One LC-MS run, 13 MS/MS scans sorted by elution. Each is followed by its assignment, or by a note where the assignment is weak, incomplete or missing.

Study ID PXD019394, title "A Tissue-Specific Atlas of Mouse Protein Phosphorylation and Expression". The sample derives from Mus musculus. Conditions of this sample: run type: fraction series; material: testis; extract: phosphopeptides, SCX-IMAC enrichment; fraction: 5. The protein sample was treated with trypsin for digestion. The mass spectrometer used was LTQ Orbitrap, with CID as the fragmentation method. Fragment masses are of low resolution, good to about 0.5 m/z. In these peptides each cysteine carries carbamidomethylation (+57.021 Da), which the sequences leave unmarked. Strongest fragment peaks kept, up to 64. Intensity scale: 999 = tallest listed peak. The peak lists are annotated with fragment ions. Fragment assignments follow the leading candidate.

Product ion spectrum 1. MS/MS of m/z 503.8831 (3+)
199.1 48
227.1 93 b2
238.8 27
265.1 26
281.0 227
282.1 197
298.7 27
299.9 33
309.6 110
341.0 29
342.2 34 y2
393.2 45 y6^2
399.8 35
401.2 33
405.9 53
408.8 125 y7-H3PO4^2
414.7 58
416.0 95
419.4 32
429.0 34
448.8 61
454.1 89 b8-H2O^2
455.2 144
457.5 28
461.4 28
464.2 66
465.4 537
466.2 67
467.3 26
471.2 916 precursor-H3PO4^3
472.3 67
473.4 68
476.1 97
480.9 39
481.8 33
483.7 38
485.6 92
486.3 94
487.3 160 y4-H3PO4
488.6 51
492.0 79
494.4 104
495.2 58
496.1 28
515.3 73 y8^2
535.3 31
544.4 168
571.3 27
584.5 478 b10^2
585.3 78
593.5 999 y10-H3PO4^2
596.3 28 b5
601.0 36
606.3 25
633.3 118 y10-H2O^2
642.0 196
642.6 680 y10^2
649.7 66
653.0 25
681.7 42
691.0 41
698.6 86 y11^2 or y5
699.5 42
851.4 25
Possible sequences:
#1 ILS[Phospho]SDESLRSS[Phospho]R [unlikely, 30%]
#2 ILS[Phospho]SDES[Phospho]LRSSR [unlikely, 30%]
#3 ILS[Phospho]SDESLRS[Phospho]SR [unlikely, 15%]
#4 ILSS[Phospho]DES[Phospho]LRSSR [unlikely, 10%]
Protein match: Leucine-rich repeat serine/threonine-protein kinase 2 (Lrrk2, Q5S006)

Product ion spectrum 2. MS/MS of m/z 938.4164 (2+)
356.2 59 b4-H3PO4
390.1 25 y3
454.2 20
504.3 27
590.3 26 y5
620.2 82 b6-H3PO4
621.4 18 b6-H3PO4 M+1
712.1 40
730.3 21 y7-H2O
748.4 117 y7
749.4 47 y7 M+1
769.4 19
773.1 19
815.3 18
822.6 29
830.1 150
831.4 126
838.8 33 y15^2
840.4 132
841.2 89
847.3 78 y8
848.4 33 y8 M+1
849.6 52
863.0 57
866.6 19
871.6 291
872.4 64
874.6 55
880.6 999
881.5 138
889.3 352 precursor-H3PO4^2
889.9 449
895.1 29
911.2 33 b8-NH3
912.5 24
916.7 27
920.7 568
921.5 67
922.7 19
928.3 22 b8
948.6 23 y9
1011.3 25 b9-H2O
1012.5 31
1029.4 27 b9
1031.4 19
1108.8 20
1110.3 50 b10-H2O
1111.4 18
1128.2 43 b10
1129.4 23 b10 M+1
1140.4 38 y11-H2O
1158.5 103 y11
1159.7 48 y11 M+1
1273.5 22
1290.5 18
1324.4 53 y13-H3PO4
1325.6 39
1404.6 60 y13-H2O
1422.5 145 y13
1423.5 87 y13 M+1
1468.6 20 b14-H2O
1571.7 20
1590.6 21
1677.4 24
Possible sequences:
#1 KASS[Phospho]PS[Phospho]PLTVGTAESQR [probable, 90%]
#2 KAS[Phospho]SPS[Phospho]PLTVGTAESQR [unlikely, 5%]
Protein match: mRNA-decapping enzyme 1A (Dcp1a, Q91YD3)
Residues the ladder does not order: K1-A2, S3-S4, P5-S6, P7-L8, G11-T12, A13-E14, S15-R17

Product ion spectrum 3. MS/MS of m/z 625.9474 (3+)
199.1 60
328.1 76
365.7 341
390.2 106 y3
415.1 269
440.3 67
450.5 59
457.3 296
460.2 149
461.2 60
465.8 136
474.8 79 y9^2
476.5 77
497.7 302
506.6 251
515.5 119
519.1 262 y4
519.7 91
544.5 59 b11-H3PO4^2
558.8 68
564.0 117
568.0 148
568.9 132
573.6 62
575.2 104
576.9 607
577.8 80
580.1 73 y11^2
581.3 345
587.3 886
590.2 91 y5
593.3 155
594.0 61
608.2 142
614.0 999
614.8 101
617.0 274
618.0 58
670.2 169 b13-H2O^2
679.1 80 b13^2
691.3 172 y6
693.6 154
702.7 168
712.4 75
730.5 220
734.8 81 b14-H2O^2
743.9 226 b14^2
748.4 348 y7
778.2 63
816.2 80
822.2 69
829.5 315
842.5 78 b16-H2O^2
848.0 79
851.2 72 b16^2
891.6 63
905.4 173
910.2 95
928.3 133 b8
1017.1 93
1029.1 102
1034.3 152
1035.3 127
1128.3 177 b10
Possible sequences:
#1 KASS[Phospho]PS[Phospho]PLTVGTAESQR [likely, 65%]
#2 KAS[Phospho]SPS[Phospho]PLTVGTAESQR [unlikely, 20%]
#3 KAS[Phospho]S[Phospho]PSPLTVGTAESQR [unlikely, 10%]
Protein match: mRNA-decapping enzyme 1A (Dcp1a, Q91YD3)

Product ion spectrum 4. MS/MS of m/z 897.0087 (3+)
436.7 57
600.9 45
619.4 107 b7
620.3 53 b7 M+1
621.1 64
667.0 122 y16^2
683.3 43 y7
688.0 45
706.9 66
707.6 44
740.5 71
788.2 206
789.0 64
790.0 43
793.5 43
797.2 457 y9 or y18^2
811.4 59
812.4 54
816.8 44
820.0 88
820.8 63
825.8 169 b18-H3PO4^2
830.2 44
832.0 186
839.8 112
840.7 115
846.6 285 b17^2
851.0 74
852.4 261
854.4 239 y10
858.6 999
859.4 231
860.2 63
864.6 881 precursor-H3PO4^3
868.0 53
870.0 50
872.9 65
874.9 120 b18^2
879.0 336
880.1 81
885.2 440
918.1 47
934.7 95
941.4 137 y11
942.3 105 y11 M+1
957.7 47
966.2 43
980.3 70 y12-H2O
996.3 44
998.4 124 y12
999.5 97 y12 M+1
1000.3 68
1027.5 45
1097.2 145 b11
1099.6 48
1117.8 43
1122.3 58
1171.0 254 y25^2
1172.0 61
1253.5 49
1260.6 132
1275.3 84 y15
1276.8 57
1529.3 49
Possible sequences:
#1 GGSFGGRS[Phospho]SGS[Phospho]PYGGGYGSGGGSGGYGSR [unlikely, 35%]
#2 GGSFGGRSS[Phospho]GS[Phospho]PYGGGYGSGGGSGGYGSR [unlikely, 30%]
#3 GGSFGGRS[Phospho]S[Phospho]GSPYGGGYGSGGGSGGYGSR [unlikely, 10%]
#4 GGSFGGRSSGS[Phospho]PY[Phospho]GGGYGSGGGSGGYGSR [unlikely, 5%]

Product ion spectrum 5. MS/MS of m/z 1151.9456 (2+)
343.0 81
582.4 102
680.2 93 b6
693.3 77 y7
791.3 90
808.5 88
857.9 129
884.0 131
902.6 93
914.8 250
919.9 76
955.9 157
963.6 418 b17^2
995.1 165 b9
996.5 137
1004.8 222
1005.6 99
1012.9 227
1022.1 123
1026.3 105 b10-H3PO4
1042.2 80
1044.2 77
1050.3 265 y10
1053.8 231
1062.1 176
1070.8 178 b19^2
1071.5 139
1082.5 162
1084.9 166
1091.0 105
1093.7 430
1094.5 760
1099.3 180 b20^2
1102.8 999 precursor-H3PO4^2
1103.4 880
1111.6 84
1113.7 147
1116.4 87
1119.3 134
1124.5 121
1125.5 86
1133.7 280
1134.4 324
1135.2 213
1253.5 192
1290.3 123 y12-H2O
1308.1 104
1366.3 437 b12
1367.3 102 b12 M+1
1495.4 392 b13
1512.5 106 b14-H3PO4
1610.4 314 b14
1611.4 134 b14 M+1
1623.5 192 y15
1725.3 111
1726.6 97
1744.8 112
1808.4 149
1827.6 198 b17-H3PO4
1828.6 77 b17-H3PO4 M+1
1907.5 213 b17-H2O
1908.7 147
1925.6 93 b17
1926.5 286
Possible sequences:
#1 RS[Phospho]GPSDEGEEEIEDDTVTNGS [possible, 55%]
#2 RSGPS[Phospho]DEGEEEIEDDTVTNGS [possible, 45%]
Protein match: U2 small nuclear ribonucleoprotein A' (Snrpa1, P57784)

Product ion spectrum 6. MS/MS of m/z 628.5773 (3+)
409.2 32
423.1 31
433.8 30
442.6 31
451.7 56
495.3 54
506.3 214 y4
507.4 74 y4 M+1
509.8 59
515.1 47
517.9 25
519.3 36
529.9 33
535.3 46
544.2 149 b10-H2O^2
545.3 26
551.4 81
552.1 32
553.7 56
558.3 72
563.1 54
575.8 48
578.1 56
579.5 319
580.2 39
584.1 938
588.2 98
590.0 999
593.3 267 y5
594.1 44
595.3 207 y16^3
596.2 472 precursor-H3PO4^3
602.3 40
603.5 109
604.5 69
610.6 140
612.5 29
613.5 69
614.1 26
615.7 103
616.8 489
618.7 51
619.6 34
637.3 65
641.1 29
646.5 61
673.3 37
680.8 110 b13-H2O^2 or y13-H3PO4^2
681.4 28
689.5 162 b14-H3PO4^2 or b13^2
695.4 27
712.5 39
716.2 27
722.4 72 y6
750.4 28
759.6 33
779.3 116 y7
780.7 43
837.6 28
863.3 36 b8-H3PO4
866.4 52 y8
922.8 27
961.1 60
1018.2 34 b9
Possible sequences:
#1 THSTS[Phospho]SS[Phospho]IGSGESPFSR [unlikely, 25%]
#2 THS[Phospho]TSSS[Phospho]IGSGESPFSR [unlikely, 20%]
#3 THSTSS[Phospho]S[Phospho]IGSGESPFSR [unlikely, 15%]
#4 T[Phospho]HSTSSS[Phospho]IGSGESPFSR [unlikely, 10%]

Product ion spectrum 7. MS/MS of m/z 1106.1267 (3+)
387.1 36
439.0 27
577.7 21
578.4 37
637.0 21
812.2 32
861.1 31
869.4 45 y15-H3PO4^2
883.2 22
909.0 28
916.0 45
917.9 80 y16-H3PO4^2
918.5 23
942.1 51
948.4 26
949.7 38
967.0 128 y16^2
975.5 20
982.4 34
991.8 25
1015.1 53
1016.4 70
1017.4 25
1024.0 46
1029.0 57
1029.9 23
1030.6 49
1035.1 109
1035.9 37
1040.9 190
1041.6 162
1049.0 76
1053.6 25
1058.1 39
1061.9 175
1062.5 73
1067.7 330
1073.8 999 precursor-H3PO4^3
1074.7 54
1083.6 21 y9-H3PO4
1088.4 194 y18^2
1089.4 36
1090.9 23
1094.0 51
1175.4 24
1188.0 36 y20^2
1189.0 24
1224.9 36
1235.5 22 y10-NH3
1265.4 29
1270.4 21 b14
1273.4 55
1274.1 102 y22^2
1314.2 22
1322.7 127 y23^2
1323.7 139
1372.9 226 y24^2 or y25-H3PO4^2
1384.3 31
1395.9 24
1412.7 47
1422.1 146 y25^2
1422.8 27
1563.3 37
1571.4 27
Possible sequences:
#1 GDGGSTPTPGDSLQNPDT[Phospho]ASEALSEPES[Phospho]QRR [possible, 40%]
#2 GDGGSTPTPGDSLQNPDTAS[Phospho]EALSEPES[Phospho]QRR [unlikely, 30%]
#3 GDGGSTPTPGDSLQNPDT[Phospho]ASEALS[Phospho]EPESQRR [unlikely, 10%]
#4 GDGGSTPTPGDSLQNPDTAS[Phospho]EALS[Phospho]EPESQRR [unlikely, 5%]
Protein match: Mitoguardin 2 (Miga2, Q8BK03)

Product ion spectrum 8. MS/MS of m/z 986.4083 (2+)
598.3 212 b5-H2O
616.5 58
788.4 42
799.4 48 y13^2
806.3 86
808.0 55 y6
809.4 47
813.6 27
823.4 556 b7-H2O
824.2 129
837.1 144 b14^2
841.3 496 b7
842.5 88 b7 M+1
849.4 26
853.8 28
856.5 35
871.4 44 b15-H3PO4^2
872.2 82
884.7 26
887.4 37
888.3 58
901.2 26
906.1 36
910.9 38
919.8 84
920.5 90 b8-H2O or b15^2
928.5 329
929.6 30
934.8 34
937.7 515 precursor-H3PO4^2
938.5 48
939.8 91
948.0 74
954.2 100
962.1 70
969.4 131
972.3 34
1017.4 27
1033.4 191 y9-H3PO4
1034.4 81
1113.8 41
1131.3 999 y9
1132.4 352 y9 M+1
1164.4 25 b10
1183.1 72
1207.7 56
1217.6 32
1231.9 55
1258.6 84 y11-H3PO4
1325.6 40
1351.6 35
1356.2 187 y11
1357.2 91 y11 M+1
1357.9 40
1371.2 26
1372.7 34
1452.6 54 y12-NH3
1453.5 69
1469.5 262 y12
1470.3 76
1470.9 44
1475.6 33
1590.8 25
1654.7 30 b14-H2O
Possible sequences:
#1 ENMKLPQPPEGQCYS[Phospho]N [confident, 99%]
Residues the ladder does not order: E1-M3, P6-Q7, P8-E10, G11-Y14, S15-N16

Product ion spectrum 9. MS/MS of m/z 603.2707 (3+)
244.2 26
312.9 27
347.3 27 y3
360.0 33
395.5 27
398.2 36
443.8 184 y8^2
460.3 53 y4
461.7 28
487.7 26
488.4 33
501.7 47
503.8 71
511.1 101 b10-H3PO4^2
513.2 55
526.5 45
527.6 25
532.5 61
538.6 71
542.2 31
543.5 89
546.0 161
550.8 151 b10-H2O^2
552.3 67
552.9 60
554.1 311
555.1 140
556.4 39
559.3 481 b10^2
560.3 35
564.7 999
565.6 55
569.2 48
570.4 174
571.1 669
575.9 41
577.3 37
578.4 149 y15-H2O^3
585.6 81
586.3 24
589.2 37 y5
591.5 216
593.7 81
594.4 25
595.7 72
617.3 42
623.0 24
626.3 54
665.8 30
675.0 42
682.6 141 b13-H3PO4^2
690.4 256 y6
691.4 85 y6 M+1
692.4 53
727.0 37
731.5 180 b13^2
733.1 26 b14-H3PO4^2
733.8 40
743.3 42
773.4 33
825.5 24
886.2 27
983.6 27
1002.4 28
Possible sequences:
#1 GS[Phospho]LSRSSS[Phospho]PVTELTAR [possible, 50%]
#2 GSLS[Phospho]RSSS[Phospho]PVTELTAR [unlikely, 15%]
#3 GS[Phospho]LSRSS[Phospho]SPVTELTAR [unlikely, 15%]
#4 GS[Phospho]LSRS[Phospho]SSPVTELTAR [unlikely, 5%]
Protein match: Serine/arginine repetitive matrix protein 2 (Srrm2, Q8BTI8)

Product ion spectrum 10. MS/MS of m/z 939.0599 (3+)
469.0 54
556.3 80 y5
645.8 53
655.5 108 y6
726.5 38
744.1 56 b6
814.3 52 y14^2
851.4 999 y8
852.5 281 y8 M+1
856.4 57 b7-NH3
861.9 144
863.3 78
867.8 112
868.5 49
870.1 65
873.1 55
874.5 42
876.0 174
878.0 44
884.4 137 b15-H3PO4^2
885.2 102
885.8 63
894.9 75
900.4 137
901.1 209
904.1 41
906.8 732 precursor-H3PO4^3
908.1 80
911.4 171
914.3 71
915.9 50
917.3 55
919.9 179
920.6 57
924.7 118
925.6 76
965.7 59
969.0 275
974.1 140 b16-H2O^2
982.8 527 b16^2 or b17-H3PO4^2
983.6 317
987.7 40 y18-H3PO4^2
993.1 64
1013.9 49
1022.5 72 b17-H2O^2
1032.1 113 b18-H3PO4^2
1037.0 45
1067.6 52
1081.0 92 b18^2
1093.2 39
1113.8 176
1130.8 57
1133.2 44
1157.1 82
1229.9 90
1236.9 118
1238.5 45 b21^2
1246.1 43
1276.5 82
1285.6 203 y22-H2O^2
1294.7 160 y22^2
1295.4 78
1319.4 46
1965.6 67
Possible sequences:
#1 VQEEEEEEEGS[Phospho]NTS[Phospho]KVPVVSEAHL [possible, 60%]
#2 VQEEEEEEEGS[Phospho]NT[Phospho]SKVPVVSEAHL [unlikely, 20%]
#3 VQEEEEEEEGSNT[Phospho]S[Phospho]KVPVVSEAHL [unlikely, 20%]
Protein match: Choline/ethanolamine transporter FLVCR2 (Flvcr2, Q91X85)

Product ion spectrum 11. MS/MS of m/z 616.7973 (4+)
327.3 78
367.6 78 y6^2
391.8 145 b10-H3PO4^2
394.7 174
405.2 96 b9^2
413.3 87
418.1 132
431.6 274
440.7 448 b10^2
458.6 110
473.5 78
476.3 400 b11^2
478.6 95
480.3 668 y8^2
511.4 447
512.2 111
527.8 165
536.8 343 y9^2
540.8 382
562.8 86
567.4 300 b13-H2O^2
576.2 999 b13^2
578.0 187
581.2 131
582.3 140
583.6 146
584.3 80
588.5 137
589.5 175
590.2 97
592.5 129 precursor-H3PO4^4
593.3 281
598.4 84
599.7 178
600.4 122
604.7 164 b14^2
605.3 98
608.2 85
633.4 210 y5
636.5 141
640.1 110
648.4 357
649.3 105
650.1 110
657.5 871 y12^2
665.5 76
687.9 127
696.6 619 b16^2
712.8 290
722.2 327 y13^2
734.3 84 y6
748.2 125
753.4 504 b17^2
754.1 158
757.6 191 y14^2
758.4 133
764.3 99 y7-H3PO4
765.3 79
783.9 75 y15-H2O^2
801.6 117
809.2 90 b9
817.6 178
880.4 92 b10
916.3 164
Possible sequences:
#1 KS[Phospho]SAAAAAAAAAEGALLPQTPPS[Phospho]PR [possible, 45%]
#2 KSS[Phospho]AAAAAAAAAEGALLPQTPPS[Phospho]PR [possible, 45%]
Protein match: Ras-specific guanine nucleotide-releasing factor RalGPS2 (Ralgps2, Q9ERD6)

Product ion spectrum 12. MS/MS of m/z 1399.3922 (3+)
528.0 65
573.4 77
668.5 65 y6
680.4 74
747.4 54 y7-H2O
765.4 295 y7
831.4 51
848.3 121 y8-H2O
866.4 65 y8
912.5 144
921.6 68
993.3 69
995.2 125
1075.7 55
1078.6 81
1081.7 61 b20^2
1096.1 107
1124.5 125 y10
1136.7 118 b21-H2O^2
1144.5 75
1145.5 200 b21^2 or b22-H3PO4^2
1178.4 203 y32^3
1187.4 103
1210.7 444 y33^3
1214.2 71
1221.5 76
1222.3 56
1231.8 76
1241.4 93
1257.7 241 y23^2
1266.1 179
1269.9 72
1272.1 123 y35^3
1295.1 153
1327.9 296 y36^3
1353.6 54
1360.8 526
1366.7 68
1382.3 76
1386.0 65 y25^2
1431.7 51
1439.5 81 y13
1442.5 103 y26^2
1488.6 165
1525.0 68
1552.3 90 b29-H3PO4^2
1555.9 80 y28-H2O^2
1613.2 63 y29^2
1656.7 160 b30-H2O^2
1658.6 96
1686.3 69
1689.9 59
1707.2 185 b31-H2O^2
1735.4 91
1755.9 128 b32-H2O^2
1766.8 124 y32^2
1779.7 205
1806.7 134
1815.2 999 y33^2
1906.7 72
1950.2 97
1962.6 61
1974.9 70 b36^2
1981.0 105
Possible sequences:
#1 SQS[Phospho]PSPPPLPEDLEKAPVVLQPEQIVSEEETPPPLLTK [possible, 45%]
#2 S[Phospho]QSPSPPPLPEDLEKAPVVLQPEQIVSEEETPPPLLTK [unlikely, 25%]
#3 SQSPS[Phospho]PPPLPEDLEKAPVVLQPEQIVSEEETPPPLLTK [unlikely, 20%]
Protein match: Apoptotic chromatin condensation inducer in the nucleus (Acin1, Q9JIX8)

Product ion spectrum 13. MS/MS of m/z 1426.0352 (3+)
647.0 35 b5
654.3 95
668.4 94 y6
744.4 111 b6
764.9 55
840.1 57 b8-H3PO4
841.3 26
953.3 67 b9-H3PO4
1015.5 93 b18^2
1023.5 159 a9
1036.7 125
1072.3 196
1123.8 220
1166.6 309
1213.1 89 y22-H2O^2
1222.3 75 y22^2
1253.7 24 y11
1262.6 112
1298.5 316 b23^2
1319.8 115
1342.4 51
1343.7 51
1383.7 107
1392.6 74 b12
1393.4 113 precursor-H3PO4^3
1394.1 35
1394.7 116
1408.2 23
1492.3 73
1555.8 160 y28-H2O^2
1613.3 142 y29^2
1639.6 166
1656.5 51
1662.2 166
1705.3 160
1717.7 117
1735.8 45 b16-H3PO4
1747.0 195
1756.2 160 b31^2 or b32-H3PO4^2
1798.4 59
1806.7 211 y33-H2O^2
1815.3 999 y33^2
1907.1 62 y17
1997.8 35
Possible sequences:
#1 SQS[Phospho]PS[Phospho]PPPLPEDLEKAPVVLQPEQIVSEEETPPPLLTK [possible, 50%]
#2 S[Phospho]QS[Phospho]PSPPPLPEDLEKAPVVLQPEQIVSEEETPPPLLTK [unlikely, 30%]
#3 S[Phospho]QSPS[Phospho]PPPLPEDLEKAPVVLQPEQIVSEEETPPPLLTK [unlikely, 10%]
Protein match: Apoptotic chromatin condensation inducer in the nucleus (Acin1, Q9JIX8)